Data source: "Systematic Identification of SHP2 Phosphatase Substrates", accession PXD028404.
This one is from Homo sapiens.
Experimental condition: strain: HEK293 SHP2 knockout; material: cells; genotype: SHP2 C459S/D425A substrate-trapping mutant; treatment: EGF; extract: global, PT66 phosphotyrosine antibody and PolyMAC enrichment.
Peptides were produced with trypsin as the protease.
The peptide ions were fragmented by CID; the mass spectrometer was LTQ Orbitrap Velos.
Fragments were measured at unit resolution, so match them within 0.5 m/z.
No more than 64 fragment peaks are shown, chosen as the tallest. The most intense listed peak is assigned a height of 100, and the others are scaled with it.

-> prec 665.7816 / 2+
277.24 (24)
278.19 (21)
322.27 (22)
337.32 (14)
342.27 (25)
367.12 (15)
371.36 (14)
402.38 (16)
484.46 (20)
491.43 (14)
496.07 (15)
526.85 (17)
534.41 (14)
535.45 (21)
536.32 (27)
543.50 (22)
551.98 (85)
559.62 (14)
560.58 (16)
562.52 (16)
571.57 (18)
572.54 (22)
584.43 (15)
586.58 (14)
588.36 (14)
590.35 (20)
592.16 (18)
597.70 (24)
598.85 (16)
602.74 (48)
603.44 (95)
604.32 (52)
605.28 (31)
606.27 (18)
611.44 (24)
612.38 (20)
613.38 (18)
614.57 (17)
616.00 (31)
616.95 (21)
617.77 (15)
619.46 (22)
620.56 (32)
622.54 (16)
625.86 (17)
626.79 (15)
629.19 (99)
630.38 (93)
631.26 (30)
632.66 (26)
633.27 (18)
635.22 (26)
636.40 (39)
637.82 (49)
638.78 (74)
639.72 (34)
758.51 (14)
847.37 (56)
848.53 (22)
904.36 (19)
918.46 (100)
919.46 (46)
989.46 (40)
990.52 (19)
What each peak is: y5 604.32 | y6 +Y[Phospho] 847.37 | y7 +A 918.46 | y8 +A 989.46 | y9^2 +L 551.98 | b3 +LDL 342.27 | b5 +AA 484.46 | y6 M+1 848.53 | y7 M+1 919.46 | y8 M+1 990.52
Rank 1: LDLAAY[Phospho]DQEGR (prob. 90%)
Elemental formula: C53H84N15O23P | Precursor error: -8.7 ppm | Explained intensity: 25% | Bond coverage: 5 of 10 | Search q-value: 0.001 | Taxon: Homo sapiens | Measured neutral mass: 1329.549 Da